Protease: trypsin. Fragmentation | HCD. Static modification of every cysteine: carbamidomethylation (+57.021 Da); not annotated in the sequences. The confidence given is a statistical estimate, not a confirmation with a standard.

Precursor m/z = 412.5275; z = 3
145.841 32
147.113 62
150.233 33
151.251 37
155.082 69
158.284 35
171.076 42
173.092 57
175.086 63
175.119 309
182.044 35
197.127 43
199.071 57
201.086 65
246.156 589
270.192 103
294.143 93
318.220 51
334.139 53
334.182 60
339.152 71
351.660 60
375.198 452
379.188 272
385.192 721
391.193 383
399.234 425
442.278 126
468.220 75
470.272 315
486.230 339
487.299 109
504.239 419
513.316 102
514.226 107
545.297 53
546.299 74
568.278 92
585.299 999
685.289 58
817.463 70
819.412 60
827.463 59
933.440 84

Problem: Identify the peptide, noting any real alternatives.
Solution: RIEADM(ox)EEAR [0.99]

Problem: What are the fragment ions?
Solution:
585.299: b5
246.156: y2
375.198: y3
399.234: b3
504.239: y4
391.193: precursor-64(3+)
486.230: y4-18
470.272: b4
175.119: y1
442.278: a4
270.192: b2
201.086: int(EA)
173.092: int(EA-28)

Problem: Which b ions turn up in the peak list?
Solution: b2, b3, b4 and b5.

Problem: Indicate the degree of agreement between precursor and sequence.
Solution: A theoretical m/z of 412.5277 puts the error at -0.4 ppm.